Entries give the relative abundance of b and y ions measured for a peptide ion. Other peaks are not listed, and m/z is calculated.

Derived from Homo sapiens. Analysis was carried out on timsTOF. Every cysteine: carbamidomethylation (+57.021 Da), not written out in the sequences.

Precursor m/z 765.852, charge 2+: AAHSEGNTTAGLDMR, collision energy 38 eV
'280.140' '47' "b3"
'306.159' '100' "y2"
'367.172' '67' "b4"
'421.186' '35' "y3"
'496.215' '48' "b5"
'534.270' '11' "y4"
'553.237' '42' "b6"
'591.292' '64' "y5"
'662.329' '62' "y6"
'667.279' '23' "b7"
'763.377' '25' "y7"
'768.327' '21' "b8"
'864.424' '34' "y8"
'869.375' '17' "b9"
'940.412' '15' "b10"
'978.467' '27' "y9"
'997.433' '17' "b11"
'1035.489' '56' "y10"
'1110.517' '7' "b12"
'1164.531' '27' "y11"
'1225.544' '15' "b13"
'1251.563' '41' "y12"
'1388.622' '11' "y13"

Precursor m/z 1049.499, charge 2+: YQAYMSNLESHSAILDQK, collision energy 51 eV
'292.129' '83' "b2"
'363.166' '100' "b3"
'390.198' '78' "y3"
'616.366' '67' "y5"
'858.345' '72' "b7"
'1127.569' '86' "y10"
'1240.653' '42' "y11"

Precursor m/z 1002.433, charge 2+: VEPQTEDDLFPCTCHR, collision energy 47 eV
'555.277' '17' "b5"
'830.340' '68' "y6"
'977.408' '38' "y7"
'1090.492' '69' "y8"
'1174.526' '100' "b10"
'1550.636' '69' "y12"

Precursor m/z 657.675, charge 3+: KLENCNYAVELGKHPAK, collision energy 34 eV
'218.150' '100' "y2"
'243.140' '21' "b4++"
'315.203' '45' "y3"
'375.735' '59' "y7++"
'380.176' '41' "b6++"
'440.256' '24' "y8++"
'452.262' '29' "y4"
'461.708' '39' "b7++"
'485.272' '30' "b4"
'580.357' '41' "y5"
'606.840' '38' "y11++"
'611.282' '24' "b10++"
'637.378' '74' "y6"
'645.302' '37' "b5"
'743.877' '26' "y13++"
'750.462' '45' "y7"
'759.345' '41' "b6"
'760.382' '17' "b13++"
'800.899' '40' "y14++"
'828.912' '33' "b14++"
'865.420' '59' "y15++"
'877.438' '43' "b15++"
'879.505' '47' "y8"
'912.957' '59' "b16++"
'921.962' '28' "y16++"
'922.409' '45' "b7"
'978.573' '11' "y9"
'993.446' '31' "b8"
'1049.610' '8' "y10"
'1092.514' '27' "b9"
'1221.557' '26' "b10"
'1326.716' '22' "y12"

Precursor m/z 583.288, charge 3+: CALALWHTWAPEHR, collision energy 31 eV
'232.075' '52' "b2"
'312.178' '67' "y2"
'345.159' '100' "b3"
'477.237' '74' "b8++"
'529.280' '58' "b5"
'538.273' '46' "y4"
'609.310' '74' "y5"
'610.291' '41' "y9++"
'666.833' '64' "y10++"
'702.352' '80' "y11++"
'758.894' '62' "y12++"
'795.390' '64' "y6"
'852.419' '14' "b7"
'896.437' '36' "y7"
'953.466' '44' "b8"
'1033.496' '34' "y8"
'1219.576' '29' "y9"

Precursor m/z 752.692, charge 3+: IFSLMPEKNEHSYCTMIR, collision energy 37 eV
'261.160' '33' "b2"
'348.192' '46' "b3"
'461.276' '22' "b4"
'520.291' '48' "y4"
'534.242' '56' "y8++"
'592.316' '14' "b5"
'663.829' '38' "b11++"
'680.322' '19' "y5"
'719.832' '43' "y11++"
'832.880' '100' "y13++"
'843.385' '39' "y6"
'898.400' '73' "y14++"
'930.417' '44' "y7"
'954.942' '36' "y15++"
'998.458' '64' "y16++"
'1067.476' '55' "y8"
'1071.992' '6' "y17++"
'1189.592' '31' "b10"

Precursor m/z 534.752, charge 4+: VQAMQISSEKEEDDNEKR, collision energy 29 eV
'299.171' '40' "b3"
'303.214' '61' "y2"
'546.299' '53' "y4"
'581.770' '80' "y9++"
'661.326' '43' "y5"
'689.808' '72' "y11++"
'733.324' '100' "y12++"
'776.353' '17' "y6"
'789.866' '57' "y13++"
'853.895' '49' "y14++"
'905.396' '66' "y7"
'919.415' '73' "y15++"
'954.934' '75' "y16++"
'1034.438' '52' "y8"
'1162.533' '22' "y9"

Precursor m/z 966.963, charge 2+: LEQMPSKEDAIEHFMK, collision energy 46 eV
'243.134' '21' "b2"
'278.153' '32' "y2"
'371.193' '100' "b3"
'425.222' '28' "y3"
'502.233' '41' "b4"
'562.281' '44' "y4"
'599.286' '26' "b5"
'686.318' '10' "b6"
'691.323' '50' "y5"
'804.407' '15' "y6"
'814.413' '19' "b7"
'875.444' '26' "y7"
'943.455' '23' "b8"
'990.471' '28' "y8"
'1058.482' '36' "b9"
'1119.514' '21' "y9"
'1129.519' '19' "b10"
'1242.604' '25' "b11"
'1247.609' '24' "y10"
'1334.641' '23' "y11"
'1371.646' '14' "b12"
'1431.694' '41' "y12"
'1508.705' '21' "b13"

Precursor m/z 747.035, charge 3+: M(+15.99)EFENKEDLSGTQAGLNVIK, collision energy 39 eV
'277.085' '47' "b2"
'359.265' '57' "y3"
'424.154' '46' "b3"
'473.308' '8' "y4"
'520.206' '52' "b8++"
'553.196' '64' "b4"
'620.264' '61' "b10++"
'643.414' '17' "y6"
'648.774' '63' "b11++"
'667.239' '40' "b5"
'714.451' '46' "y7"
'763.327' '21' "b13++"
'842.509' '40' "y8"
'908.476' '49' "y17++"
'943.557' '98' "y9"
'982.010' '100' "y18++"
'990.454' '57' "b18++"
'1000.579' '37' "y10"
'1039.404' '36' "b8"
'1087.611' '19' "y11"
'1239.520' '51' "b10"

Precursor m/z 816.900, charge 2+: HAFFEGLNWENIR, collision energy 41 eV
'402.246' '73' "y3"
'531.289' '69' "y4"
'632.283' '45' "b5"
'1001.516' '71' "y8"
'1130.559' '84' "y9"
'1277.627' '100' "y10"
'1424.696' '16' "y11"
'1458.680' '84' "b12"

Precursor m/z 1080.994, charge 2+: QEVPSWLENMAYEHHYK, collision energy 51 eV
'258.108' '98' "b2"
'357.177' '100' "b3"
'447.235' '77' "y3"
'584.294' '87' "y4"
'840.425' '45' "b7"
'876.400' '20' "y6"
'947.437' '55' "y7"
'1078.478' '66' "y8"
'1083.510' '79' "b9"
'1192.520' '30' "y9"
'1214.551' '31' "b10"

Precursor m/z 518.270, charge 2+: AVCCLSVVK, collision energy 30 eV
'331.143' '45' "b3"
'432.282' '47' "y4"
'545.366' '62' "y5"
'604.258' '19' "b5"
'705.396' '52' "y6"
'865.427' '100' "y7"
'964.495' '46' "y8"

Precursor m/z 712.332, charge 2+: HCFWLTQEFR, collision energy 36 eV
'298.097' '98' "b2"
'322.187' '100' "y2"
'445.165' '41' "b3"
'579.289' '87' "y4"
'631.245' '49' "b4"
'680.336' '77' "y5"
'744.329' '41' "b5"
'793.420' '66' "y6"
'979.500' '49' "y7"
'1102.478' '38' "b8"
'1126.568' '67' "y8"
'1286.599' '51' "y9"

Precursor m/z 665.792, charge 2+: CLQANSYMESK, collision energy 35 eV
'274.122' '50' "b2"
'363.187' '66' "y3"
'402.181' '73' "b3"
'473.218' '29' "b4"
'494.228' '57' "y4"
'657.291' '45' "y5"
'744.323' '40' "y6"
'858.366' '100' "y7"
'929.403' '24' "y8"
'1057.462' '64' "y9"
'1170.546' '29' "y10"